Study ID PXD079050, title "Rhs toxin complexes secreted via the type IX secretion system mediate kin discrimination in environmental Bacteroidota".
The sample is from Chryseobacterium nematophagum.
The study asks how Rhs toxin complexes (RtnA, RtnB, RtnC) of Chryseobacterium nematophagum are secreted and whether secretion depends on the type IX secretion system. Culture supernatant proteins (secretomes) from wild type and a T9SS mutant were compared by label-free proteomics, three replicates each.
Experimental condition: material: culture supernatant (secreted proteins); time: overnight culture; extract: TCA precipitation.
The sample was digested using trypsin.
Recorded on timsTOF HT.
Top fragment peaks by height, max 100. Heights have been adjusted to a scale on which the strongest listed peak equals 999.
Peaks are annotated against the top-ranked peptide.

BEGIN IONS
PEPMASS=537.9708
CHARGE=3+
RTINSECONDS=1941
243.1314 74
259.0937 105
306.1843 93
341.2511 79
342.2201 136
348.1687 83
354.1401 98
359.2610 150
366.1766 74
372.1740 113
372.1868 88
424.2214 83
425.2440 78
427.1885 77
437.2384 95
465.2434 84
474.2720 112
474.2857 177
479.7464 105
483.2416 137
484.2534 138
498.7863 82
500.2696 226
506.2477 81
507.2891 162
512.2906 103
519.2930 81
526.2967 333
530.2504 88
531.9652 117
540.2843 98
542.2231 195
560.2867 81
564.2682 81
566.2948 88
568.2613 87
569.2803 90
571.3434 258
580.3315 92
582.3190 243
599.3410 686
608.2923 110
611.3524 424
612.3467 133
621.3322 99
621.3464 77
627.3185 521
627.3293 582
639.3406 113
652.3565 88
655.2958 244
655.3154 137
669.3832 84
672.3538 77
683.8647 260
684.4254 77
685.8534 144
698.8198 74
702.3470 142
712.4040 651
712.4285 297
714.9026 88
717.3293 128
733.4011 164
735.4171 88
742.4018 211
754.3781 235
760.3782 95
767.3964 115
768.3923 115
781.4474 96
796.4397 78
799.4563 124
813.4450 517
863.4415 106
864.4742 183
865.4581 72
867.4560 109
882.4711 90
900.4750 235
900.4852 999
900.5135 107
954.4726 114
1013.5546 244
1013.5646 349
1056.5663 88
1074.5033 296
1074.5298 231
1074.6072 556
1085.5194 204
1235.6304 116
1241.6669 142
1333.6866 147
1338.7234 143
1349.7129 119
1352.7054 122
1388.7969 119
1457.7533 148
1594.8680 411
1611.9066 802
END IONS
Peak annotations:
306.18 y5^2
354.14 internal THD
359.26 y3
366.18 internal HDL
372.17 internal IEE
465.24 internal HDLV
474.29 y4
483.24 b4-NH3
500.27 b4
507.29 y9^2
531.97 parent-H2O^3
571.34 a5
582.32 b5-NH3
599.34 b5
611.35 y5
612.35 y11-H2O^2
621.35 y11^2
627.32 b11^2
683.86 b12^2
684.43 a6
685.85 y12^2
712.40 y6
712.43 b6
733.40 b13^2
742.40 y13^2
781.45 b7-H2O
799.46 b7
813.45 y7
882.47 y8-H2O
900.48 y8
900.51 b8
1013.56 y9
1235.63 b11-H2O
1241.67 y11
1349.71 b12-NH3
1352.71 y12-H2O
1611.91 parent
Match: KIEEVLSTTHDLVK
Confidence: very strong, 99%
PTMs: none | Molecular formula: C71H122N18O24 | Calculated monoisotopic mass: 1610.8879 Da | Precursor mass error: +1.6 ppm | Matched intensity: 46% | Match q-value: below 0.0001 | From protein: Glutamine--fructose-6-phosphate aminotransferase [isomerizing] (glmS, A0A3M7L8C3) | Protein positions: 451-464 | Order not shown by the fragments: none